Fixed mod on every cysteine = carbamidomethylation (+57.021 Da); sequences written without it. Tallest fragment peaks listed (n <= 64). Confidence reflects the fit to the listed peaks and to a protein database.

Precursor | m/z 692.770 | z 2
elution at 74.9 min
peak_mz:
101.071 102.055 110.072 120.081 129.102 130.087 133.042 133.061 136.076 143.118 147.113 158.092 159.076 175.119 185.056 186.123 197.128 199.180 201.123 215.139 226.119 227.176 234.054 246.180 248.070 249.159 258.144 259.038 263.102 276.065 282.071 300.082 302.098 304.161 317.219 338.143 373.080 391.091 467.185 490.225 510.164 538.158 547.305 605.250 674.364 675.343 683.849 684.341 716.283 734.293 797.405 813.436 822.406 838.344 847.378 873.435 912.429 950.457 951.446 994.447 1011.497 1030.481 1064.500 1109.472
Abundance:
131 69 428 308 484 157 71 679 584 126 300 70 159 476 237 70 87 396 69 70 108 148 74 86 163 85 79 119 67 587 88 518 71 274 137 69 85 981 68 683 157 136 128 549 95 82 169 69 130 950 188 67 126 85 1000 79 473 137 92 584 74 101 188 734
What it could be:
1. DCDFLEDGEER: 99%
Modifications: only the fixed ones
Molecular formula: C55H81N15O25S
Calculated monoisotopic mass: 1383.5249 Da
Cleavages seen: 8 of 10
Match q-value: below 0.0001
Protein match: Neutrophilic granule protein (Ngp, O08692)
Species: Mus musculus
Precursor neutral mass: 1383.525 Da
Order not shown by the fragments: D1-C2, G8-E9
Peak identities:
175.119 y1
304.161 y2
490.225 y4
605.250 y5
734.293 y6
847.378 y7
994.447 y8
1109.472 y9
276.065 b2
391.091 b3
538.158 b4
158.092 y1-NH3
716.283 y6-H2O
373.080 b3-H2O
248.070 a2
510.164 a4
263.102 internal DF
302.098 internal EDG
102.055 immonium E
120.081 immonium F
133.042 immonium C(cam)

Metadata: The analysed material came from Mus musculus. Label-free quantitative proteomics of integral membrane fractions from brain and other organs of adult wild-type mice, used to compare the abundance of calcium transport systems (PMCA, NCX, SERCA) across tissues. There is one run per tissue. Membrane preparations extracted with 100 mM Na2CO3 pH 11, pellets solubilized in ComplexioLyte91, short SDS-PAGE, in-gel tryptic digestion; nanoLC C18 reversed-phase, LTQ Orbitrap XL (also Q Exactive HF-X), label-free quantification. Recorded for this sample: genotype: wild type; material: lung; extract: integral membrane fraction (carbonate-extracted); time: adult. Digestion protease: trypsin.